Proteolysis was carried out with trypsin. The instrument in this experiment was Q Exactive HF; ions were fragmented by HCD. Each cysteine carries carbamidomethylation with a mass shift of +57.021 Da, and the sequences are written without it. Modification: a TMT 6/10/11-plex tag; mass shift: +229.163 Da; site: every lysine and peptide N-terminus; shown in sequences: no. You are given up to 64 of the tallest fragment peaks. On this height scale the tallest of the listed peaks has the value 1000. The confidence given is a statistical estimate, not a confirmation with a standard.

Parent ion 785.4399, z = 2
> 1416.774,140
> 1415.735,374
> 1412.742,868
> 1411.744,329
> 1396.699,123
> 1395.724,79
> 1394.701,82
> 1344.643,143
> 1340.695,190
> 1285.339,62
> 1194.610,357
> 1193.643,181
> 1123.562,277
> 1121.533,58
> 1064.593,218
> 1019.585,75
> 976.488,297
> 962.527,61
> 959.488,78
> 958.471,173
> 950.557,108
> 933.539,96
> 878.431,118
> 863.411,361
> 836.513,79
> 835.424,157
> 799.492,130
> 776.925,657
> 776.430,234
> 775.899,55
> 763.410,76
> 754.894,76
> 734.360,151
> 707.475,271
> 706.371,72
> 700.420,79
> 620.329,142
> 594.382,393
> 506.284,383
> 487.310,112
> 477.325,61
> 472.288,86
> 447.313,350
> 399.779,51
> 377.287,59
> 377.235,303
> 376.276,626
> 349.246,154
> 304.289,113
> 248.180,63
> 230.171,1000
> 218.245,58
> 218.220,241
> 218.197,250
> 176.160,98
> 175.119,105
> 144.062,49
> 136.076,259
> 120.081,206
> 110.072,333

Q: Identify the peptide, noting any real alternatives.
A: FENNELFAK
Match confidence: 99%

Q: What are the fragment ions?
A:
ion	m/z
imm. F	120.081
intact tag	230.171
a1	349.246
y1	376.276
b1	377.235
y2	447.313
b2	506.284
y3	594.382
b3	620.329
a4	706.371
y4	707.475
b4	734.360
p-H2O++	776.430
p-NH3++	776.925
y5	836.513
b5	863.411
y6-NH3	933.539
y6	950.557
b6-H2O	958.471
b6	976.488
y7	1064.593
b7	1123.562
y8	1193.643
b8	1194.610

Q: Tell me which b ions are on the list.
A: b1, b2, b3, b4, b5, b6, b7 and b8.